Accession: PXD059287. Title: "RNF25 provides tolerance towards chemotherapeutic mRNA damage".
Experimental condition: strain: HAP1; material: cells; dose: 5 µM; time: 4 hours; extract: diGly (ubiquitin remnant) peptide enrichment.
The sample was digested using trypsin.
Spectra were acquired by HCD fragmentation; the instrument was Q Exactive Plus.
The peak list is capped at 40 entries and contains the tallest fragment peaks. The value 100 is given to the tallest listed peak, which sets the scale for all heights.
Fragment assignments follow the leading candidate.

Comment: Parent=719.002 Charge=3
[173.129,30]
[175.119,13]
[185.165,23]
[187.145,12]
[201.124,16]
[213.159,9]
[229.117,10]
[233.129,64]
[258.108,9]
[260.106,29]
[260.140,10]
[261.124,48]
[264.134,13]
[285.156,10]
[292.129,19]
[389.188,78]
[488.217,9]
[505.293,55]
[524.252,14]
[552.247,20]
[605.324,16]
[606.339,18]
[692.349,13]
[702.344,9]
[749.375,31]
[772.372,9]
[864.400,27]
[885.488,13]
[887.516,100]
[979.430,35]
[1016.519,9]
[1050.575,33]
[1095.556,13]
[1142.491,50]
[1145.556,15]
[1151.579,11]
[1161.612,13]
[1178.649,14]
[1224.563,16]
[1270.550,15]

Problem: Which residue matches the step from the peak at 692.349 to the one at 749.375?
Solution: The observed gap, 57.026, agrees with the residue mass of glycine (G), 57.021.

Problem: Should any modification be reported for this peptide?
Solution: Yes. Modification(s): a diglycine remnant of ubiquitin on K17.

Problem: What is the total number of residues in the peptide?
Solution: A total of 18 residues.

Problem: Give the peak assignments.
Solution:
175.119,y1 +R
605.324,y4 +GMK[+114.0429]
692.349,y5 +S
749.375,y6 +G
864.400,y7 +D
979.430,y8 +D
1142.491,y9 +Y
1270.550,y10 +Q
260.106,b2 +MQ
488.217,b4 +EV
772.372,b7 +VAN
285.156,int. VAN

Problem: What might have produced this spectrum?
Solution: MQEVVANLQYDDGSGMK[+114.0429]R (prob. 0.99)